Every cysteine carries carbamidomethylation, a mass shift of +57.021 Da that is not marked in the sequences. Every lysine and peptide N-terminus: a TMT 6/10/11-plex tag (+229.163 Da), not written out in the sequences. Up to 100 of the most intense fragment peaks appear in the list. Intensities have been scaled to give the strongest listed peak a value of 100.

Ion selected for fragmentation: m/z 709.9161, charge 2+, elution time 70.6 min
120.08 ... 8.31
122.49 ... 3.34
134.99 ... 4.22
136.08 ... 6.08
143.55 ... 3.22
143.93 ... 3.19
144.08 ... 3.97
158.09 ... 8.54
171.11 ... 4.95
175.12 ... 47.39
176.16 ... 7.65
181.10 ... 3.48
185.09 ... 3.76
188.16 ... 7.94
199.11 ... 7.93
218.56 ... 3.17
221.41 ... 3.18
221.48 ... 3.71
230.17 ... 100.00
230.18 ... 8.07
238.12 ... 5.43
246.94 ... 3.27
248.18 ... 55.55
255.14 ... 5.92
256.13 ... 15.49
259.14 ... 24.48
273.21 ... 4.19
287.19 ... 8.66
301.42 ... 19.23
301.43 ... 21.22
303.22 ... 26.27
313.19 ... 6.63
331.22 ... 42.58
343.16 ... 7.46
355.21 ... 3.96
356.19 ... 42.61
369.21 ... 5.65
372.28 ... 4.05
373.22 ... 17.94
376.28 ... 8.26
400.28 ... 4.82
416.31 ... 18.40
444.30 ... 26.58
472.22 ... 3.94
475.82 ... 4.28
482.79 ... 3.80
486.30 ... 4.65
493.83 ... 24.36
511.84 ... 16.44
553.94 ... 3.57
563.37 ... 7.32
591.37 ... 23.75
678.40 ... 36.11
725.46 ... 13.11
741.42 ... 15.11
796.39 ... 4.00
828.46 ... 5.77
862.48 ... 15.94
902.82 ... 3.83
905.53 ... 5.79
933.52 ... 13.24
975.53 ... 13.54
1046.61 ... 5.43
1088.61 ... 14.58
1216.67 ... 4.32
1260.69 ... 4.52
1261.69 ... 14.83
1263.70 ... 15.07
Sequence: TLFSPSALPTR (99%)
Molecular formula: C62[13C]4H108N15[15N]O18 | Share of listed intensity explained: 65% | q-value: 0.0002 | From protein: Cationic amino acid transporter 2 (Slc7a2, P18581) | Position in protein: 477-487 | Taxon: Mus musculus | Neutral mass: 1417.818 Da | Stretches of unproven order: P5-S6, P9-T10
Peak labels:
m/z 120.08: imm F
m/z 158.09: y1-17
m/z 171.11: int(PT-28)
m/z 175.12: y1
m/z 181.10: int(PT-18)
m/z 185.09: int(SP)
m/z 199.11: int(PT)
m/z 230.17: whole tag
m/z 238.12: int(PSA-18)
m/z 256.13: int(PSA)
m/z 259.14: y2-17
m/z 303.22: a1
m/z 331.22: b1
m/z 343.16: int(SPSA)
m/z 355.21: y3-18
m/z 356.19: y3-17
m/z 369.21: int(PSAL)
m/z 373.22: y3
m/z 416.31: a2
m/z 444.30: b2
m/z 486.30: y4
m/z 563.37: a3
m/z 591.37: b3
m/z 678.40: b4
m/z 741.42: y7
m/z 828.46: y8
m/z 862.48: b6
m/z 905.53: a7
m/z 933.52: b7
m/z 975.53: y9
m/z 1046.61: b8
m/z 1088.61: y10

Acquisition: The sample was prepared from Mus musculus. Conditions of this sample: run type: fraction series; material: hippocampus; time: 12 months of age; extract: RIPA-insoluble fraction (8 M urea, 2% SDS); tmt mix: wild type and N40K transgenic; fraction: 28. The enzyme used for digestion was trypsin. Mass spectrometer: Q Exactive HF. Fragmentation method: HCD.